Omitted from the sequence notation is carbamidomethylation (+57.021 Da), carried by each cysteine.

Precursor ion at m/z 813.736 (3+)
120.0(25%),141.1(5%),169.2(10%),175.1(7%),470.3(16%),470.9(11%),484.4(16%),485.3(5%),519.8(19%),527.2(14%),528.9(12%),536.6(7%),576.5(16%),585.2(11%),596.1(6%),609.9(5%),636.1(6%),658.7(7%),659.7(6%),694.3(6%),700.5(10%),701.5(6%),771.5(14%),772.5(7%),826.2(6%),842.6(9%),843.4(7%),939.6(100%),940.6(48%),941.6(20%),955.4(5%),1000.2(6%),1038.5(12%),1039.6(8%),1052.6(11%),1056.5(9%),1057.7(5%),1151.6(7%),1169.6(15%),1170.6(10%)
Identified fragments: 175.1 y(1) +R | 484.4 y(4) +PVI | 700.5 y(6) +SE | 771.5 y(7) +A | 842.6 y(8) +A | 939.6 y(9) +P | 470.3 y(9)²⁺ | 1052.6 y(10) +L | 527.2 y(10)²⁺ | 636.1 y(12)²⁺ +FA | 955.4 b(9) | 1056.5 b(10) +T | 528.9 b(10)²⁺ | 1169.6 b(11) +L | 585.2 b(11)²⁺ | 658.7 b(12)²⁺ +F | 1038.5 b(10)-H2O | 519.8 b(10)-H2O²⁺ | 1151.6 b(11)-H2O | 536.6 b(11)-H3PO4²⁺ | 576.5 b(11)-H2O²⁺ | 609.9 b(12)-H3PO4²⁺ | 120.0 immonium F | 485.3 y(4) iso1 | 701.5 y(6) iso1 | 772.5 y(7) iso1 | 940.6 y(9) iso1 | 1039.6 b(10)-H2O iso1 | 1057.7 b(10) iso1 | 1170.6 b(11) iso1
ID: RGSSGS[+79.9663]VDETLFALPAASEPVIR 0.35 or RGSS[+79.9663]GSVDETLFALPAASEPVIR 0.30 or RGS[+79.9663]SGSVDETLFALPAASEPVIR 0.30
The doubt is over which residue is modified.

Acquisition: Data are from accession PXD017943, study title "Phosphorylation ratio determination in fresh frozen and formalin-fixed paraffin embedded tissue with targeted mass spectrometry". Source organism: Homo sapiens. Sample conditions: material: fresh frozen brain tissue; clinical group: normal brain. Measurements were performed with Orbitrap Fusion Lumos as the instrument. Fragments were measured at unit resolution, so match them within 0.5 m/z.